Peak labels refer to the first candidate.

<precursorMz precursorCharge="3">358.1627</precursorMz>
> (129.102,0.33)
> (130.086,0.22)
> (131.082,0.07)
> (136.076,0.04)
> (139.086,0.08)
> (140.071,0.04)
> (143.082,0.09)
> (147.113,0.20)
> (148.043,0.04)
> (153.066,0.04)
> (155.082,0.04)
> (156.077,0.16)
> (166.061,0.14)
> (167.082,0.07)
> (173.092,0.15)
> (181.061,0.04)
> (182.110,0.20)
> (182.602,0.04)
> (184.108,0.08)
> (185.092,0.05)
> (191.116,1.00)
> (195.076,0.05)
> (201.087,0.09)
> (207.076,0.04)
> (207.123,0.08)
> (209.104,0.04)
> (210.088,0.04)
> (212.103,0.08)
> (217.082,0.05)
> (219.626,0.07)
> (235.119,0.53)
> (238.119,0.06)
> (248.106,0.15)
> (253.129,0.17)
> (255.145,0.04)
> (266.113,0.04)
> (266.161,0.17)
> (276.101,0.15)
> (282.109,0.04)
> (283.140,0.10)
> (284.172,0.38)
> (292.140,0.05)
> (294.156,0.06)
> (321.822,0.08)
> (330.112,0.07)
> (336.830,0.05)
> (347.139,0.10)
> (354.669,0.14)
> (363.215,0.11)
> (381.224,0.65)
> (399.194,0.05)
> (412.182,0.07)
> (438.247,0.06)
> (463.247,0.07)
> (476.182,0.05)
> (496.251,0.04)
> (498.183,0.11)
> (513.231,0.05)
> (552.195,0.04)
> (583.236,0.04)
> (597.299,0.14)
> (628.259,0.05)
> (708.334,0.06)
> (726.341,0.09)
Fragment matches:
y(1): 147.113
y(2): 284.172
y(3): 381.224
y(3)^2: 191.116
y(4): 496.251
y(5): 597.299
y(6): 726.341
y(7)^2: 399.194
b(2): 276.101
b(3): 347.139
b(4): 476.182
y(1)-H2O: 129.102
y(1)-NH3: 130.086
y(2)-H2O: 266.161
y(3)-H2O: 363.215
y(3)-NH3^2: 182.602
y(6)-H2O: 708.334
y(6)-H2O^2: 354.669
b(2)-CH4SO: 212.103
b(3)-CH4SO: 283.140
b(4)-CH4SO: 412.182
b(5)-CH4SO: 513.231
b(6)-CH4SO: 628.259
a(2): 248.106
p-CH4SO^3: 336.830
int. AA: 143.082
int. AE-CO: 173.092
int. AE: 201.087
int. PH-CO: 207.123
int. TD: 217.082
int. PH: 235.119
Putative IDs:
  (+57.02)-M(+15.99)AAETDPHK 70%
  something unlisted 30%

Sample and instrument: Proteins were digested with trypsin. How were the spectra acquired? On Orbitrap Exploris 480, using HCD.